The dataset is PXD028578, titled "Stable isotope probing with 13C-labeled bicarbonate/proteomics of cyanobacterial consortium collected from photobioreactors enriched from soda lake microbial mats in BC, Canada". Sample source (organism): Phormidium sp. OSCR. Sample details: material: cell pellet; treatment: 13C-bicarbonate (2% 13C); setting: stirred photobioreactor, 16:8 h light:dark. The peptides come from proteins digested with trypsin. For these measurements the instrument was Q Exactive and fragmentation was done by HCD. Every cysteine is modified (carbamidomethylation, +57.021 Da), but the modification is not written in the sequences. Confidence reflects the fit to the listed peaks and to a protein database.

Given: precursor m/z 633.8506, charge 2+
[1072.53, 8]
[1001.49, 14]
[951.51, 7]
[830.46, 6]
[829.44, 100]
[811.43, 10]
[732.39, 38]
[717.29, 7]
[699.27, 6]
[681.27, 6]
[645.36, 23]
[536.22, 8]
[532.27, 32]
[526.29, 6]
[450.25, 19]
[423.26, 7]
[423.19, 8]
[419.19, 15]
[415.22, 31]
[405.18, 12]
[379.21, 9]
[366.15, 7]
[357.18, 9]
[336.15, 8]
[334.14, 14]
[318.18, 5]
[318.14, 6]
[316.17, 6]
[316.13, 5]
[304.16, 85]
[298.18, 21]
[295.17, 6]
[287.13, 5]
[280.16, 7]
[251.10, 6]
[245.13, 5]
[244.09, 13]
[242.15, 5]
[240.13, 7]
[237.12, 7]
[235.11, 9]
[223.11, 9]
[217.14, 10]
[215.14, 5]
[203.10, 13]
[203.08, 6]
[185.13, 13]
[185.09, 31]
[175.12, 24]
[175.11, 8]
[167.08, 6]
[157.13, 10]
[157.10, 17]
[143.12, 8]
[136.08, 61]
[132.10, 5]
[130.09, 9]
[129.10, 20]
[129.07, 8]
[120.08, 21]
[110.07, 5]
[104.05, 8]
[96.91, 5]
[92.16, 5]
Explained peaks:
m/z 132.10: y1
m/z 136.08: imm Y
m/z 175.11: a2
m/z 185.09: b2-H2O
m/z 203.10: b2
m/z 295.17: y2
m/z 298.18: b3-H2O
m/z 423.26: y3
m/z 951.51: y8
Rank 1: TTLANTLEKYL - 0.85 / TTLANTLEKYI - 0.15
Mass alone cannot separate the I and L versions.
Calculated monoisotopic mass: 1265.6867 Da
Matched intensity: 17%
Residues the ladder does not order: A4-E8